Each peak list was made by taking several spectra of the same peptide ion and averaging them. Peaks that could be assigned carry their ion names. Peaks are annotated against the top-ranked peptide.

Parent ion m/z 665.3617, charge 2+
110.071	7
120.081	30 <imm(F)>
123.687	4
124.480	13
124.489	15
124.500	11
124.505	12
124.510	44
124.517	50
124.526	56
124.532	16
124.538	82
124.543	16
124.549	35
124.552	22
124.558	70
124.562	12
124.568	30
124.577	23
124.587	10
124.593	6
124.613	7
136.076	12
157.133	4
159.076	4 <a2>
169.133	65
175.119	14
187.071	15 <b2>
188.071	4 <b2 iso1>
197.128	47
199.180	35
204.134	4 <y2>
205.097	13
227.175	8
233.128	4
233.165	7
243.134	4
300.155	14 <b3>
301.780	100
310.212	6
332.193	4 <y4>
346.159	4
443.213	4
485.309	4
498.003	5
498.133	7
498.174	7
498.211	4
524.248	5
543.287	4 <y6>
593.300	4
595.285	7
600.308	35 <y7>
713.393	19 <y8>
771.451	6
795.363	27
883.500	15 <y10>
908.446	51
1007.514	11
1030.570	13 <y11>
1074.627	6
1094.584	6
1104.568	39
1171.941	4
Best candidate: GEIFGLLGPNGAGK
Chance of being right: 0.90
Chemical formula: C60H96N16O18 | Theoretical neutral mass: 1328.7089 Da | Intensity explained: 13% | From protein: Probable multidrug ABC transporter ATP-binding protein YbhF (ybhF, P0A9U1) | Residues: 355-368 | Residues whose order the peaks leave open: G1-E2, G5-L6, P9-N10, G11-A12, G13-K14

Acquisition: The sample material stems from Escherichia coli. Fragmentation mode: HCD.